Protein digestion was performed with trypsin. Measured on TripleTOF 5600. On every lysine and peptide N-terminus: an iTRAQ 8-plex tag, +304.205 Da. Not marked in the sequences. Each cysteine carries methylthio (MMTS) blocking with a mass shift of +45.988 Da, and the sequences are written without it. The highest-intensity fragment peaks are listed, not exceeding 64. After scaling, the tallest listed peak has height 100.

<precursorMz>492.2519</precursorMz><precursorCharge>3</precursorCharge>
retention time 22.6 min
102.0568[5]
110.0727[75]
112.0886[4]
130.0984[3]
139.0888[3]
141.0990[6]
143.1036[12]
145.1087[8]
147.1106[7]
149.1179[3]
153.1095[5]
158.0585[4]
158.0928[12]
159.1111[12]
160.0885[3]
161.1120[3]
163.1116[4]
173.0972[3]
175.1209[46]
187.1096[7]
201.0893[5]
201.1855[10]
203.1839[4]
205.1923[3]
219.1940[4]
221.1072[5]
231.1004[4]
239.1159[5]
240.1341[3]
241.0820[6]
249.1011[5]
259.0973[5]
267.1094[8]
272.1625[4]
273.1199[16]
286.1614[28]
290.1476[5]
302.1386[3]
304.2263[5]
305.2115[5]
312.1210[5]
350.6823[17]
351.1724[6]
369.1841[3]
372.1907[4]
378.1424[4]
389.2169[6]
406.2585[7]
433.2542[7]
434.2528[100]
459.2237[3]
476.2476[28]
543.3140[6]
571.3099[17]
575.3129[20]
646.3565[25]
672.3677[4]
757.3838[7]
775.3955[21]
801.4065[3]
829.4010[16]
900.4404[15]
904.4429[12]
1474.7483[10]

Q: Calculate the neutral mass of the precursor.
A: In daltons, 1473.734, from (m/z − 1.00728) × 3.

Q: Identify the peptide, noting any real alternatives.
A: EHEEAVSVDR (99%)

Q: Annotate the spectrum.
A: immonium E at 102.06 | immonium H at 110.07 | immonium R-NH3 at 112.09 | y1-NH3 at 158.09 | y1 at 175.12 | internal VS at 187.11 | internal EA at 201.09 | internal HE-CO at 239.12 | internal HE-H2O at 249.10 | internal HE at 267.11 | y2-NH3 at 273.12 | b2 2+ at 286.16 | y2 at 290.15 | whole tag at 305.21 | b3 2+ at 350.68 | y3-NH3 at 372.19 | y3 at 389.22 | a1 at 406.26 | b1 at 434.25 | y4-NH3 at 459.22 | y4 at 476.25 | a2 at 543.31 | b2 at 571.31 | y5 at 575.31 | y6 at 646.36 | a3 at 672.37 | y7-H2O at 757.38 | y7 at 775.40 | a4 at 801.41 | b4 at 829.40 | b5 at 900.44 | y8 at 904.44 | prec at 1474.75